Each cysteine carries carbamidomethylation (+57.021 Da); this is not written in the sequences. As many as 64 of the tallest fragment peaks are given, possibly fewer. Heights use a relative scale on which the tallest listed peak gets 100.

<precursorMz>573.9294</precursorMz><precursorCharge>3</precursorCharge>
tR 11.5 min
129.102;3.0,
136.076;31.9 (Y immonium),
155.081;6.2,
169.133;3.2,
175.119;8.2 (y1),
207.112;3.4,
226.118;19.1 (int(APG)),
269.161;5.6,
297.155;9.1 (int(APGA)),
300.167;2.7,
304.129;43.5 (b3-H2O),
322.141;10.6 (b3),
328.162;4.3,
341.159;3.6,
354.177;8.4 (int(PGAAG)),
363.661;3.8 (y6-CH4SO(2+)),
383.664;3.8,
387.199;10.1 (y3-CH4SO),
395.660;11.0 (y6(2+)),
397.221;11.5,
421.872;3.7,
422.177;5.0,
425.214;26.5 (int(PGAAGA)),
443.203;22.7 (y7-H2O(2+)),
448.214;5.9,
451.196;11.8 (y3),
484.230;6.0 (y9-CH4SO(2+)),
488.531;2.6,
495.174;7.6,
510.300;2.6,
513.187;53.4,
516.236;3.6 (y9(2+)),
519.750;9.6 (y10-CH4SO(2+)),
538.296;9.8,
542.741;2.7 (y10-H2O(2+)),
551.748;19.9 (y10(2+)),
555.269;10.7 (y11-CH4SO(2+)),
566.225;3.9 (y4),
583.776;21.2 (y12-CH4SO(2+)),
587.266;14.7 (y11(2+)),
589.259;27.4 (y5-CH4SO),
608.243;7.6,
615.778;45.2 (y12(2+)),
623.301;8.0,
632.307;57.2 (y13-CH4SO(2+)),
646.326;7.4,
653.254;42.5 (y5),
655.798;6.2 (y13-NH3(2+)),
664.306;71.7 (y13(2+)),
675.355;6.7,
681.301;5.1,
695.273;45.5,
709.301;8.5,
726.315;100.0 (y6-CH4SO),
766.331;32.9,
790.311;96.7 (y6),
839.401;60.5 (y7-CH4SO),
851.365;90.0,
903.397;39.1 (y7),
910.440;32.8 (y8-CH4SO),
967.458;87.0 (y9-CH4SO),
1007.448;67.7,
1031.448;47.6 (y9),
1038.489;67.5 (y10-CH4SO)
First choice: GTYAPGAAGAIHSDM[+15.9949]ER
Match probability: 0.99
Mods: oxidation on M15
Formula: C71H110N22O26S
Precursor error: -1.1 ppm
Intensity explained: 72%
Measured neutral mass: 1718.766 Da
Residues the ladder does not order: G1-Y3, G9-A10, M15-E16

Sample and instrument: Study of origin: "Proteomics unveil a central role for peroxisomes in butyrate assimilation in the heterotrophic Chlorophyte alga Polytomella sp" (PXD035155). Species sampled: Polytomella sp. SAG 198.80. Recorded for this sample: strain: SAG 198.80; material: cells; medium: HBP medium with butyrate (1 gC/L); time: exponential growth phase. Protease for the digest: trypsin. MS/MS acquired on Q Exactive HF.